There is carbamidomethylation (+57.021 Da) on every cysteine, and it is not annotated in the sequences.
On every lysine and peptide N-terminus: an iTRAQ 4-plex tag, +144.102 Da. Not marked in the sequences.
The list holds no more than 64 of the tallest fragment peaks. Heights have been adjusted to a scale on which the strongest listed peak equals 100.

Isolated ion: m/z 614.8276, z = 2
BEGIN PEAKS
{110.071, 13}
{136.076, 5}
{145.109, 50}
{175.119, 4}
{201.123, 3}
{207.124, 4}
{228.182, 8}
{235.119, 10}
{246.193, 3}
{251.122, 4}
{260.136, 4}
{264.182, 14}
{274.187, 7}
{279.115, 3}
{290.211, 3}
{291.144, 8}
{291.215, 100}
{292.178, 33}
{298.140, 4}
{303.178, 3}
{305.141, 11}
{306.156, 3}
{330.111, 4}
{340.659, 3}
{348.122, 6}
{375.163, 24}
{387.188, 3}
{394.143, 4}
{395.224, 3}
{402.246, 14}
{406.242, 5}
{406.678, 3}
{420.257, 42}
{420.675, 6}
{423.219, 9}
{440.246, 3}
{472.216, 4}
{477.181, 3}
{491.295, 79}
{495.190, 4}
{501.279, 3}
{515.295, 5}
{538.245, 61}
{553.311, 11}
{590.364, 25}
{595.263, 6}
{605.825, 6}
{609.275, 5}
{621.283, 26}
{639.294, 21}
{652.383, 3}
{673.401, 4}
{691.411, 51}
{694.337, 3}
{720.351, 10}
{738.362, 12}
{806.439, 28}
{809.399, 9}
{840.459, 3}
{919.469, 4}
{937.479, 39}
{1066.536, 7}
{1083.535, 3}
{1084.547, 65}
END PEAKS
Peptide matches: {"FMDTVAEK": 0.99}
Modifications: only the fixed ones | Chemical formula: C49[13C]6H89N11[15N]2O16S | Theoretical neutral mass: 1227.6413 Da | Matched intensity: 72% | Backbone bonds with an ion: 7 of 7 | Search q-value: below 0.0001 | Species: Mus musculus | Stretches of unproven order: none
Fragment matches:
ion	m/z
y1	291.215
y3	491.295
b3	538.245
y5	691.411
cleaved tag	145.109
y2	420.257
y7	937.479
b1	292.178
y6	806.439
b4-H2O	621.283
y4	590.364
b4	639.294
y2-H2O	402.246
a1	264.182
b5	738.362
b5-H2O	720.351
b2	423.219
b6	809.399
y1-NH3	274.187
precursor-H2O++	605.825
internal MDT	348.122
y7-H2O	919.469
y5-H2O	673.401
internal MDT-H2O	330.111
internal DTVA	387.188
internal TV	201.123
a2	395.224

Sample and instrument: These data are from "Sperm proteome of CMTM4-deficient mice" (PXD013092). Material from Mus musculus was analysed. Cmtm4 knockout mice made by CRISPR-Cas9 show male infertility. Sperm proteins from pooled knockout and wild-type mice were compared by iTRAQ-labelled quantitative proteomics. Sample conditions: material: sperm; itraq mix: Cmtm4 knockout and wild type. Digestion of the proteins employed trypsin. Note that the instrument was Q Exactive.